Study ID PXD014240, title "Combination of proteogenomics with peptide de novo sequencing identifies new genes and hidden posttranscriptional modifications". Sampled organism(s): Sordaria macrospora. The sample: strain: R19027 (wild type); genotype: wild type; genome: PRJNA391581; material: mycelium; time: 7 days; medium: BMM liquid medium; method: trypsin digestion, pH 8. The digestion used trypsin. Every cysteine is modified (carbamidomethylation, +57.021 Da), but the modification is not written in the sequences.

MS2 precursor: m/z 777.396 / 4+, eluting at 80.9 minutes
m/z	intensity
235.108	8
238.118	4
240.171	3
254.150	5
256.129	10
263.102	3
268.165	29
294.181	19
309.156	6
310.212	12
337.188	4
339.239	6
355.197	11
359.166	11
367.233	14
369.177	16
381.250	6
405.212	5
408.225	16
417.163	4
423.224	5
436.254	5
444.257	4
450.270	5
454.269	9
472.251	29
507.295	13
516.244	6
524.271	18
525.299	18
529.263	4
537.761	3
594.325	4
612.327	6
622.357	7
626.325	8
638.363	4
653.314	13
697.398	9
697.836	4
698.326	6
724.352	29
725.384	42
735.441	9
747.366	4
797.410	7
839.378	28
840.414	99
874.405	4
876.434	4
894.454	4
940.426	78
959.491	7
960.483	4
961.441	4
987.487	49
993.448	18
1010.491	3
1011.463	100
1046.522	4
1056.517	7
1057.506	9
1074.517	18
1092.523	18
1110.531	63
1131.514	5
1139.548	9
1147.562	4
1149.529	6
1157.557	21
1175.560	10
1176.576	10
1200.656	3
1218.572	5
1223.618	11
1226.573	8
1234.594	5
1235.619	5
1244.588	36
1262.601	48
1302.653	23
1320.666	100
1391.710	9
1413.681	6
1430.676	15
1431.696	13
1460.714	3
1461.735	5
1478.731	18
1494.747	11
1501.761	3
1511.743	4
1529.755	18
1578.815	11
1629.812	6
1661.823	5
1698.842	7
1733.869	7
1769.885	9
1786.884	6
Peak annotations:
m/z 294.181: y2 +FK
m/z 423.224: y3 +E
m/z 524.271: y4 +T
m/z 653.314: y5 +E
m/z 724.352: y6 +A
m/z 839.378: y7 +D
m/z 940.426: y8 +T
m/z 1011.463: y9 +A
m/z 1110.531: y10 +V
m/z 1223.618: y11 +I
m/z 1320.666: y12 +P
m/z 1391.710: y13 +A
m/z 1478.731: y14 +S
m/z 359.166: b3 +SDR
m/z 472.251: b4 +I
m/z 626.325: b6 +PG
m/z 840.414: b8 +VD
m/z 987.487: b9 +F
m/z 1074.517: b10 +S
m/z 537.761: b10++
m/z 1175.560: b11 +T
m/z 1262.601: b12 +S
m/z 1430.676: b14 +PA
m/z 1529.755: b15 +V
m/z 1786.884: b18 +VSA
m/z 405.212: y3-H2O
m/z 993.448: y9-H2O
m/z 1092.523: y10-H2O
m/z 1302.653: y12-H2O
m/z 1460.714: y14-H2O
m/z 1501.761: y29-NH3++
m/z 1056.517: b10-H2O
m/z 1157.557: b11-H2O
m/z 1244.588: b12-H2O
m/z 1511.743: b15-H2O
m/z 1698.842: b17-NH3
m/z 1769.885: b18-NH3
m/z 444.257: a4
m/z 959.491: a9
m/z 1046.522: a10
m/z 235.108: internal FS
m/z 238.118: internal SPA-H2O
m/z 254.150: internal PGV
m/z 256.129: internal SPA
m/z 263.102: internal DF
m/z 268.165: internal IPG
m/z 310.212: internal PIV
m/z 355.197: internal SPAV
m/z 367.233: internal IPGV
m/z 369.177: internal PGVD
m/z 381.250: internal APIV
m/z 417.163: internal TDAE
m/z 516.244: internal PGVDF
m/z 525.299: internal PAVVSA
Interpretation: SDRIPGVDFSTSPAVVSAPIVATDAETEFK [very strong, 99%]
Molecular formula: C137H216N34O48; Intensity explained: 77%; Backbone bonds with an ion: 23 of 29; Protein's organism: Sordaria macrospora; Observed mass: 3105.555 Da; Order not fixed by the main ion series: S1-R3, P5-G6, V7-D8, P13-A14, F29-K30